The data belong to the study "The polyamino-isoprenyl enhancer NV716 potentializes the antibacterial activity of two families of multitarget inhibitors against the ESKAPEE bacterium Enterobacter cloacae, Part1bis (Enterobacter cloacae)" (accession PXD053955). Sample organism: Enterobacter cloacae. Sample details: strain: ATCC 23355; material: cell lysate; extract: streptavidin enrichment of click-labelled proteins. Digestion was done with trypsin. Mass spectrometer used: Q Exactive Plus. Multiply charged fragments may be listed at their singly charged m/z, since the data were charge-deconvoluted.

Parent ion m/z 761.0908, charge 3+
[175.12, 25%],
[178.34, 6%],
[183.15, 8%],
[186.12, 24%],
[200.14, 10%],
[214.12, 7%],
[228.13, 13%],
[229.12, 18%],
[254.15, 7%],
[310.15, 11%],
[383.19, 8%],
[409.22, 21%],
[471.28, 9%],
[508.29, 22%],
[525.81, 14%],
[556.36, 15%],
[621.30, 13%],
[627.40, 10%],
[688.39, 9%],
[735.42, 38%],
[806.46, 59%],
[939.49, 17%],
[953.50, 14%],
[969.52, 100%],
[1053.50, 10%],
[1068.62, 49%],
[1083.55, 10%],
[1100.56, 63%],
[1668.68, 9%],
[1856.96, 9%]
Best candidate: [Gln->pyro-Glu]-QKHPTIPIGLLMYANLVFSR [fairly high]
Mods: cyclisation to pyroglutamate on the N-terminus; Elemental formula: C107H169N27O26S; Monoisotopic mass: 2280.2453 Da; Explained intensity: 66%; Source protein: Tryptophan synthase alpha chain (trpA, A0ABD0BYM1); Residues: 90-109; Protein's organism: Enterobacter cloacae; Residues the ladder does not order: Q1-L10, N15-L16, F18-S19
Peak assignments:
* 175.12 = y1
* 200.14 = int NL-CO
* 228.13 = int NL
* 409.22 = y3
* 508.29 = y4
* 525.81 = b10-H2O++
* 735.42 = y6
* 806.46 = y7
* 969.52 = y8
* 1068.62 = b10
* 1100.56 = y9